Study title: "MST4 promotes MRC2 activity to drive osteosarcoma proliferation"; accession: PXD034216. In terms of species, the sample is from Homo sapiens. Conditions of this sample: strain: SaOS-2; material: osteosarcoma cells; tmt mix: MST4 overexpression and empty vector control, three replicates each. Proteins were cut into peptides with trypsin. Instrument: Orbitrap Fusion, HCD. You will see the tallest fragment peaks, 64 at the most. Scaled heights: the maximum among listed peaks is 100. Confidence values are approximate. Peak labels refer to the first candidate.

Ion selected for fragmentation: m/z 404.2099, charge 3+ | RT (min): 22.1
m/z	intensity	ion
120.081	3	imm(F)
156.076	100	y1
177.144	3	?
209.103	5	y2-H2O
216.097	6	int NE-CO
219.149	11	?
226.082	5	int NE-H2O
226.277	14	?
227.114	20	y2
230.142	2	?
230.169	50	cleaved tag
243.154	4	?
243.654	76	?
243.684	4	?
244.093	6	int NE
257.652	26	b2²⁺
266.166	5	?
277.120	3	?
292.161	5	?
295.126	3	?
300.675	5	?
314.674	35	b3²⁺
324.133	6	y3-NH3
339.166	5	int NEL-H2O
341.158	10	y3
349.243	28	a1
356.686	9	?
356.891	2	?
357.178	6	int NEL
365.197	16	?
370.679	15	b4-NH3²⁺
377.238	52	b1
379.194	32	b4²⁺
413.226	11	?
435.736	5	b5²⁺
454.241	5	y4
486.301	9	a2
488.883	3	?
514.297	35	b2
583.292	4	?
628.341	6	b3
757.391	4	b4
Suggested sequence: [TMT6plex]-FHNELNAH
Est. probability: 99%
Chemical formula: C51[13C]4H80N15[15N]O15; Calculated monoisotopic mass: 1209.6094 Da; Precursor error: -1.2 ppm; Explained intensity: 72%; Protein match: Nucleoprotein TPR (TPR, P12270); Location: 275-282; Peptide ends: one end was not made by the enzyme